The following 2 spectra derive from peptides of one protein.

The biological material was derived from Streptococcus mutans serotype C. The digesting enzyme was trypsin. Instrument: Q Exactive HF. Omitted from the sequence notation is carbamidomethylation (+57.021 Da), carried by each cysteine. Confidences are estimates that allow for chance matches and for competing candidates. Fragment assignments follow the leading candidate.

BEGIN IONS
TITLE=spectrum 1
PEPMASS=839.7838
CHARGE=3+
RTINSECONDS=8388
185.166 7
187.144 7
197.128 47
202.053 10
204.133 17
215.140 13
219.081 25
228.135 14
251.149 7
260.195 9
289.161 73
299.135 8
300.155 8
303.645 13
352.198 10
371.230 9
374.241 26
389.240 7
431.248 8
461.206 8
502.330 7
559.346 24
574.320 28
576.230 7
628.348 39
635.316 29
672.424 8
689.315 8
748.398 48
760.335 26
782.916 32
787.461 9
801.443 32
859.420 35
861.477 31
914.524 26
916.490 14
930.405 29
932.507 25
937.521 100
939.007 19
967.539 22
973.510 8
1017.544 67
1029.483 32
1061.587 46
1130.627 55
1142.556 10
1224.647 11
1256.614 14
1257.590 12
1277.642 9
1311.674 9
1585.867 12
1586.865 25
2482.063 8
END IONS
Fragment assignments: 260.195 -> y2, 389.240 -> y3, 502.330 -> y4, 559.346 -> y5, 672.424 -> y6, 787.461 -> y7, 916.490 -> y8, 1017.544 -> y9, 1130.627 -> y10, 219.081 -> b2, 461.206 -> b4, 576.230 -> b5, 689.315 -> b6, 859.420 -> b8, 371.230 -> y3-H2O, 1224.647 -> b13-CH4SO, 300.155 -> int DIA
Possible sequences:
1. AM[+15.9949]LEDIAVLTGGTVITEDLGLELK, probability 0.99
Probable co-eluting peptide: HLTPADILAEM[+15.9949]SYFLNLAEGLGK [z=3] - 204.133 -> y2, 251.149 -> b2, 352.198 -> b3, 374.241 -> y4, 574.320 -> y6, 635.316 -> b6, 748.398 -> b7, 801.443 -> y8, 861.477 -> b8, 914.524 -> y9

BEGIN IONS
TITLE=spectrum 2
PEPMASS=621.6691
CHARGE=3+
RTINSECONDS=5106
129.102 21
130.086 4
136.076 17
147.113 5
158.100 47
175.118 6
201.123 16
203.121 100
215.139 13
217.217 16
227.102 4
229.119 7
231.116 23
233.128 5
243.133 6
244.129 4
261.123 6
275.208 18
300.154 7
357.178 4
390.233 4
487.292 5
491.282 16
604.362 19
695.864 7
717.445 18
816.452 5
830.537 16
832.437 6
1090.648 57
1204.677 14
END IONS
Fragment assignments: 147.113 -> y1, 275.208 -> y2, 390.233 -> y3, 491.282 -> y4, 604.362 -> y5, 717.445 -> y6, 830.537 -> y7, 1090.648 -> y9, 1204.677 -> y10, 231.116 -> b2, 129.102 -> y1-H2O, 130.086 -> y1-NH3, 203.121 -> a2, 201.123 -> int DL-CO, 215.139 -> int IT, 229.119 -> int DL, 233.128 -> int PY-CO, 243.133 -> int LE, 244.129 -> int DK, 261.123 -> int PY, 300.154 -> int ADL, 357.178 -> int LEN, 487.292 -> int PYLL, 136.076 -> Y immonium
Possible sequences:
1. MVADLENPYLLITDKK, probability 0.99

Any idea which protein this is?
Chaperonin GroEL (groEL, Q8CWW6).

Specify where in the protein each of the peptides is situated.
MVADLENPYLLITDKK (209-224), AMLEDIAVLTGGTVITEDLGLELK (285-308).

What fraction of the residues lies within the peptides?
40 of its 542 residues (7%).